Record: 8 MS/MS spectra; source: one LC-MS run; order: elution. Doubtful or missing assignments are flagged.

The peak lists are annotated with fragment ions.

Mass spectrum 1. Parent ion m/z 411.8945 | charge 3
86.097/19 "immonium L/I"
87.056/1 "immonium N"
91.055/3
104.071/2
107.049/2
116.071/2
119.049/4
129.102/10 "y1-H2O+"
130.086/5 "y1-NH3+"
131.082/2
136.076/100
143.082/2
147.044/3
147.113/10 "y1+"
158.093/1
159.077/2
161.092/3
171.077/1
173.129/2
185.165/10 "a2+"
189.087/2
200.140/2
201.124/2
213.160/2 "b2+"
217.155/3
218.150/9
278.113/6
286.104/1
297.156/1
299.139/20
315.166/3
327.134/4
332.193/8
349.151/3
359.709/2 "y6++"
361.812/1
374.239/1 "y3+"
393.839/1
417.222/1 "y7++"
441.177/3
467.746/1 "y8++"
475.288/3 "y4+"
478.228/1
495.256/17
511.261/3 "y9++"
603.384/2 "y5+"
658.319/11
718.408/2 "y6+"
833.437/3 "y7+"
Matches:
* VLSTDDKTNIK | 75%

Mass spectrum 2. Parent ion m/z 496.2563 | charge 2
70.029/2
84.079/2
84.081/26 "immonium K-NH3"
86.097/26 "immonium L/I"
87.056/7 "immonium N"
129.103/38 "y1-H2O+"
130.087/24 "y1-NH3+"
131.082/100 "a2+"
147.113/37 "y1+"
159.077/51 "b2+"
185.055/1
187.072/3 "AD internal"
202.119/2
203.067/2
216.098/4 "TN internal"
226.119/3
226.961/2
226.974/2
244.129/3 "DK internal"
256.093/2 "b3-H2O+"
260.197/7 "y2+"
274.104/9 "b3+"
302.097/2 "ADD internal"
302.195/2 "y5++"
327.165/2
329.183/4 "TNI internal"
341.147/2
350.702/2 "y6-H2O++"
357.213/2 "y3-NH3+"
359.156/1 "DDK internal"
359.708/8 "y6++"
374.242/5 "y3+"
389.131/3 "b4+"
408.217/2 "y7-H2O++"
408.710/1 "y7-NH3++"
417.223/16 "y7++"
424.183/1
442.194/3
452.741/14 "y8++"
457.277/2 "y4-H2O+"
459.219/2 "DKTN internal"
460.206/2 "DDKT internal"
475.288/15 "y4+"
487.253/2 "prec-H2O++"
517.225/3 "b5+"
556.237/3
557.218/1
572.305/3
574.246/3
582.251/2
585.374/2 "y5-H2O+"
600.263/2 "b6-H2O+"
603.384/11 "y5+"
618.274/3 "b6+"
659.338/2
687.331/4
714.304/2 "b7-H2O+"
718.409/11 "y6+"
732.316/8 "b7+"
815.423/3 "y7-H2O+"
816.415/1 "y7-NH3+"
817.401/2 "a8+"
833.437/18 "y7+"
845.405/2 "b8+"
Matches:
* SADDKTNIK | 99%

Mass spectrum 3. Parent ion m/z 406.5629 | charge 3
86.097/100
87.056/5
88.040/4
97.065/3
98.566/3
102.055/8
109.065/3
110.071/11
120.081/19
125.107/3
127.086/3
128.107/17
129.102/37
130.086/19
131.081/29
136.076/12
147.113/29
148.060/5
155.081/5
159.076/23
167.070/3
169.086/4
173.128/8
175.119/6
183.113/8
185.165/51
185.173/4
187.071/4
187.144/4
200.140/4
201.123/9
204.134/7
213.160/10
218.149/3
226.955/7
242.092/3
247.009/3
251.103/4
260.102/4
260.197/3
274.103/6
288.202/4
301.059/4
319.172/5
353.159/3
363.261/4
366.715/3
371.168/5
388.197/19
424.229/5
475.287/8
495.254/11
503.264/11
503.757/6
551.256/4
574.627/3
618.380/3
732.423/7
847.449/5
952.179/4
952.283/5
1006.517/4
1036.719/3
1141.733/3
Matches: no reliable match

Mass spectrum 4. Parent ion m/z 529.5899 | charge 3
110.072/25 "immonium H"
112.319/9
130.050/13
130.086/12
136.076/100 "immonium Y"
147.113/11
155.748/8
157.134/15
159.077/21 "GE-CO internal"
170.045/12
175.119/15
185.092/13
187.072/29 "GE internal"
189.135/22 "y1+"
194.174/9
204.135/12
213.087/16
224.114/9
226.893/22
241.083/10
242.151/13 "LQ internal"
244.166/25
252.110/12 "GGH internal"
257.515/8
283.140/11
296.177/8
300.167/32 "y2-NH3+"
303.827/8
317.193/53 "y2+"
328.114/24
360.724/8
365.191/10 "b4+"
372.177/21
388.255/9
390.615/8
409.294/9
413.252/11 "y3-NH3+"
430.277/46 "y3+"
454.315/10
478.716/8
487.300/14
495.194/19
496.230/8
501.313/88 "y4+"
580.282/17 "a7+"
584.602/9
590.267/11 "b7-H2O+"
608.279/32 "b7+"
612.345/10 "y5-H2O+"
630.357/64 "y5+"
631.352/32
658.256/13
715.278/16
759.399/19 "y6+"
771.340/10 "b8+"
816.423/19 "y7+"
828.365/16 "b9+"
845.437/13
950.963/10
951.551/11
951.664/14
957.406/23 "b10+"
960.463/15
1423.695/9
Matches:
* IGGHGGEYGEEALQR[Methyl] | 85%

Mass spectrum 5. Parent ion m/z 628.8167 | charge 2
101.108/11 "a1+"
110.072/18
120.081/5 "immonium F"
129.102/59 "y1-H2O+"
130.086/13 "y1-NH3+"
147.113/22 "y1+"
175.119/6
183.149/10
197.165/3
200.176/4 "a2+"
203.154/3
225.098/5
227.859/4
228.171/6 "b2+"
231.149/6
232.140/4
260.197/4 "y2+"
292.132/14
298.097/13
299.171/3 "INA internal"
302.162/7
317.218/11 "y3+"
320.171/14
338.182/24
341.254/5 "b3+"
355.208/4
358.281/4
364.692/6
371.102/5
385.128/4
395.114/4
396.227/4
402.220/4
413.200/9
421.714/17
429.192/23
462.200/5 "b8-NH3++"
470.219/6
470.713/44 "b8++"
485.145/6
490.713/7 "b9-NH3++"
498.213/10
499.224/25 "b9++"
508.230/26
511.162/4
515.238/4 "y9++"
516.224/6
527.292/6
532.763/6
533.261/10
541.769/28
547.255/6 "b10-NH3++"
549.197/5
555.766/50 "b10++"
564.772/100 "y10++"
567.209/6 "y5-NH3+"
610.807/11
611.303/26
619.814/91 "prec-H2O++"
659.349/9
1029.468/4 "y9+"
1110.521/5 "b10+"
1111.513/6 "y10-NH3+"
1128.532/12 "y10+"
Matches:
* KVINAFNDGLK with a calcium ion in place of two protons (+37.947 Da); the site is not settled | 90%

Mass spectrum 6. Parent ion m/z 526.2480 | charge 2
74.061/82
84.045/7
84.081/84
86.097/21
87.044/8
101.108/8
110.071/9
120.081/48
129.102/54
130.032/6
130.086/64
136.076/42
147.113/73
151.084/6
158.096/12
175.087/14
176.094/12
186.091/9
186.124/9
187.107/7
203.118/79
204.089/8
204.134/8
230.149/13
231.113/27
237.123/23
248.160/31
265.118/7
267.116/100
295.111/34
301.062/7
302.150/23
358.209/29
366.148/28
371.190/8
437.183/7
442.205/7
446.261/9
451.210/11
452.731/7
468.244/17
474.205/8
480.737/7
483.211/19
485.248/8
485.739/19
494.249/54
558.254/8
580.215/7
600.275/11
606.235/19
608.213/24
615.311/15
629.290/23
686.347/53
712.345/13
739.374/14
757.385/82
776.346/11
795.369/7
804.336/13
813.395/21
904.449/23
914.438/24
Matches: unidentified

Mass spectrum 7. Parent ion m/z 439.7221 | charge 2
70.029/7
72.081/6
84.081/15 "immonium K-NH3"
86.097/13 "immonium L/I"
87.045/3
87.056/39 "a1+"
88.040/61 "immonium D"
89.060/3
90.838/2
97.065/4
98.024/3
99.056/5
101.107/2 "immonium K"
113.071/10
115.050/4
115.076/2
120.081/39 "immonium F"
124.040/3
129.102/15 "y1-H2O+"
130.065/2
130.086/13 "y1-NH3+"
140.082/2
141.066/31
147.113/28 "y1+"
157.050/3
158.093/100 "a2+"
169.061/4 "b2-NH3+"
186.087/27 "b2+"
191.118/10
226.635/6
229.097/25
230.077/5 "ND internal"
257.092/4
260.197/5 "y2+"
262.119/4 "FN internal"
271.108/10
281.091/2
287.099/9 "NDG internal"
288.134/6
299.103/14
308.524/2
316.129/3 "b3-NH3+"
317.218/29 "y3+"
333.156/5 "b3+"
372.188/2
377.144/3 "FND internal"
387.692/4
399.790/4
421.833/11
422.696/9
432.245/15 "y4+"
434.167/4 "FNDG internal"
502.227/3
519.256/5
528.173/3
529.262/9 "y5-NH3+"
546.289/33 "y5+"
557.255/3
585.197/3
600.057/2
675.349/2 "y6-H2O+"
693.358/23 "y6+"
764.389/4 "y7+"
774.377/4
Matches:
* NAFNDGLK | 99%

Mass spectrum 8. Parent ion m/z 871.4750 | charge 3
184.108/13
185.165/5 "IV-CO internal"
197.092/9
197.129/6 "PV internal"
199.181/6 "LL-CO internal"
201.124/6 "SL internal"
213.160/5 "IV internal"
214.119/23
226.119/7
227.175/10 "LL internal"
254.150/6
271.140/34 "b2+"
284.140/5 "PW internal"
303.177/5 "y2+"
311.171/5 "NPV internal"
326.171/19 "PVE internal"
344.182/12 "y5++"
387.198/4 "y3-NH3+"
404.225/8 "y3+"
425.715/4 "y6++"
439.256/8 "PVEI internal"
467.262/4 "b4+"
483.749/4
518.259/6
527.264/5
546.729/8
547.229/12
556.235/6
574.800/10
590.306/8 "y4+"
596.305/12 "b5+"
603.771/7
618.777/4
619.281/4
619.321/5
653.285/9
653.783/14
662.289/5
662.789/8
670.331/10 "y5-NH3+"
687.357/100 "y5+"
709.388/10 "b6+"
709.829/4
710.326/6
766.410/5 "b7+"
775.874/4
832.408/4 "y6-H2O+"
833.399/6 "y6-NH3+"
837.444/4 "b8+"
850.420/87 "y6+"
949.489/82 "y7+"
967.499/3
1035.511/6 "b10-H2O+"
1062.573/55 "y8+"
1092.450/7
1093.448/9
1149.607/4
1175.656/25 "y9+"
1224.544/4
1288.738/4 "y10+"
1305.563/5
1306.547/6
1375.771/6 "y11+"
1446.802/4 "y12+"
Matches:
* [Carbamidomethyl]-VNPVEIGAESLASLLIVYPWTQR | 25%
* VNPVE[Carbamidomethyl]IGAESLASLLIVYPWTQR | 20%
Same sequence; the site is what is uncertain.

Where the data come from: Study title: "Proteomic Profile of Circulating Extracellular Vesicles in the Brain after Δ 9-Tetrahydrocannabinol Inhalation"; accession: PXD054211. In terms of species, the sample is from Rattus norvegicus. Recorded for this sample: strain: Wistar; material: cerebrospinal fluid extracellular vesicles; extract: size-exclusion EV isolation, RIPA lysis, tryptic digest. Peptides were generated by digestion with trypsin. Instrument = Q Exactive HF-X.